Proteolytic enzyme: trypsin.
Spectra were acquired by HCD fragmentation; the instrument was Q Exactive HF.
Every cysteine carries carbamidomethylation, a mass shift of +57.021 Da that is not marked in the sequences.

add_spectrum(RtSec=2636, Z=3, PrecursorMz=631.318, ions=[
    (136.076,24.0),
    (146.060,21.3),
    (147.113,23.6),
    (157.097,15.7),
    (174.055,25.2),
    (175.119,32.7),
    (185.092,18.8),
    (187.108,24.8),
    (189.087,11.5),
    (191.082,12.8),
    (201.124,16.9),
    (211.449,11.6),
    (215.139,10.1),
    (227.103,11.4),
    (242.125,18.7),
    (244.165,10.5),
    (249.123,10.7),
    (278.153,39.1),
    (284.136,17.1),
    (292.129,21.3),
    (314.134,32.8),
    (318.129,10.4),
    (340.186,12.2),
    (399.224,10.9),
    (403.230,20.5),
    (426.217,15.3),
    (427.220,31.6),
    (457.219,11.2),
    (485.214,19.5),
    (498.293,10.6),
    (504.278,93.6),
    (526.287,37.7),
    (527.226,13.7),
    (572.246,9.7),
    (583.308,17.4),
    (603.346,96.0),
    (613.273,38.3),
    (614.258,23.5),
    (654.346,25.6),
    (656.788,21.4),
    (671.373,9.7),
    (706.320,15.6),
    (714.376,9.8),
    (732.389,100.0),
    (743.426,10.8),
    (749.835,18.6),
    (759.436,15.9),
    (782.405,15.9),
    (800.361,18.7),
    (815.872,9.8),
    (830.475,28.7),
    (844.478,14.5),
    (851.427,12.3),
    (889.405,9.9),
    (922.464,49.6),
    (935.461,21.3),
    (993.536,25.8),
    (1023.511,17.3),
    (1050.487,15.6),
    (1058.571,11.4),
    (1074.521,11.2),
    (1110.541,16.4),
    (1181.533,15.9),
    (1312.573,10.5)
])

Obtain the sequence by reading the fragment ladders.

Precursor neutral mass is 1890.932 Da (m/z 631.318, charge state 3+).

The y-ion series, read from the C-terminus, with a start of 19.018 (water plus a proton):
y1 175.119: +156.101 = R
y3 403.230: +228.111 = a gap consistent with D + L/I, or E + V, or M + P
y4 504.278: +101.048 = T
y5 603.346: +99.068 = V
y6 732.389: +129.043 = E
y7 922.464: +190.075 = W(+3.99)
y8 1023.511: +101.047 = T
y9 1110.541: +87.030 = S
Final y -> MH+: 781.40 = a gap of unknown composition

b series, N-terminal end first, starting from the mass of a proton (1.007):
b2 185.092: +184.085 = a gap consistent with P + S
b3 314.134: +129.042 = E
b4 427.220: +113.086 = L/I
b5 526.287: +99.067 = V
b6 583.308: +57.021 = G
b7 654.346: +71.038 = A
b8 782.405: +128.059 = Q

Result: <gap 184.085>ELVGAQSTW[Trp->Kynurenin]EVT<gap 228.111>R, incomplete where a mass is shown. L is written for L/I.

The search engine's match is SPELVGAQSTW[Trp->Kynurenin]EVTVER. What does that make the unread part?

SP accounts for the 184.085 gap (calc. 184.085).
VE accounts for the 228.111 gap (calc. 228.111).
The whole peptide comes to 1890.932 Da, against 1890.932 measured.

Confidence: strong, 90%
Peaks accounted for:
- y6, 732.389
- y5, 603.346
- y4, 504.278
- y7, 922.464
- b5, 526.287
- b3, 314.134
- y1, 175.119
- b4, 427.220
- b7, 654.346
- int TW[Trp->Kynurenin], 292.129
- y3, 403.230
- b2, 185.092
- b6, 583.308
- y8, 1023.511
- int VT, 201.124
- y9, 1110.541
- b8, 782.405
- a2, 157.097
- b9-H2O, 851.427
- int PEL, 340.186
- int ST, 189.087
- int PE, 227.103
- a4, 399.224
- a5, 498.293
- y6-H2O, 714.376